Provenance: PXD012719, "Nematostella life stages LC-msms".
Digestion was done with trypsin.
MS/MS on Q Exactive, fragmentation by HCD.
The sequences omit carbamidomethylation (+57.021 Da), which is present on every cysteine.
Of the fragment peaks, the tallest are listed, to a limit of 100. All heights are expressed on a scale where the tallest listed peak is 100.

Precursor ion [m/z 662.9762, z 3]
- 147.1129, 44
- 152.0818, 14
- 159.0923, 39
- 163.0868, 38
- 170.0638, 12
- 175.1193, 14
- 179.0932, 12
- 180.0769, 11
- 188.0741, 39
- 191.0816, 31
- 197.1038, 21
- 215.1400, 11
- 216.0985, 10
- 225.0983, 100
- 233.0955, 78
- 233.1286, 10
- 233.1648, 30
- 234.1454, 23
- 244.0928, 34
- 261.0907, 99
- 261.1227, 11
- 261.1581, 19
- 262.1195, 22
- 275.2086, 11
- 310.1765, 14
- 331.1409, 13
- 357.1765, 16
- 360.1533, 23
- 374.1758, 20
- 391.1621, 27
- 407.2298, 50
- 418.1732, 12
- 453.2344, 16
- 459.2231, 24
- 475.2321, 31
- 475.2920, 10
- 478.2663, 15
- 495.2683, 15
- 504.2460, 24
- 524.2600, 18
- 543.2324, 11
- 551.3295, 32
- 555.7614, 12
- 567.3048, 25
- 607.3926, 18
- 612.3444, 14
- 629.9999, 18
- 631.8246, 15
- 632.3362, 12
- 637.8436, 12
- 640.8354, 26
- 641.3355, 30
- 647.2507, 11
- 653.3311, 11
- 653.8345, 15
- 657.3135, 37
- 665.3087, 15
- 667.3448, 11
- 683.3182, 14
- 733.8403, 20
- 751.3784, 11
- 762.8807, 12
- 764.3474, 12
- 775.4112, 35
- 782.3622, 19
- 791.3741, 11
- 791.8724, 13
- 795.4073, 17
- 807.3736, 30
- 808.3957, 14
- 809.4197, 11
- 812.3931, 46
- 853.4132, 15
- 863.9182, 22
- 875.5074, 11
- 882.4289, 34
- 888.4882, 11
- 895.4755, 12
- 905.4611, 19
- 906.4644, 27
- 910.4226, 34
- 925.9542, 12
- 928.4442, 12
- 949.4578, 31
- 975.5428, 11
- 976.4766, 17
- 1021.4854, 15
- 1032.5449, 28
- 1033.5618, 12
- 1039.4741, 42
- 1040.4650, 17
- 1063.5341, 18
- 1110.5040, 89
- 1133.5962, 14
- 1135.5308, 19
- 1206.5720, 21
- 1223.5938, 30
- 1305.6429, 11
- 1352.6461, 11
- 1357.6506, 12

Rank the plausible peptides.
MELFNEIAEDQDNYKK (0.99)

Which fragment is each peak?
y1 (147.1129), a2 (233.0955), b2 (261.0907), y2 (275.2086), int(NEI) (357.1765), b3 (374.1758), int(FNE) (391.1621), int(ELFN) (504.2460), y9^2 (555.7614), y5 (667.3448), y12^2 (733.8403), y6 (795.4073), y13^2 (807.3736), y14^2 (863.9182), y7 (910.4226), y15^2 (928.4442), y8 (1039.4741), y9 (1110.5040), y10-NH3 (1206.5720), y10 (1223.5938), y11 (1352.6461)

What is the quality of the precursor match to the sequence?
Calculation gives m/z 662.9753, hence an error of +1.4 ppm.

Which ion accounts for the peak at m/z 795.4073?
The identity of the m/z 795.4073 peak is y6: the last 6 residues (QDNYKK), charge 1+.

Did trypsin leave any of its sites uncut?
Number missed: 1, directly after K15.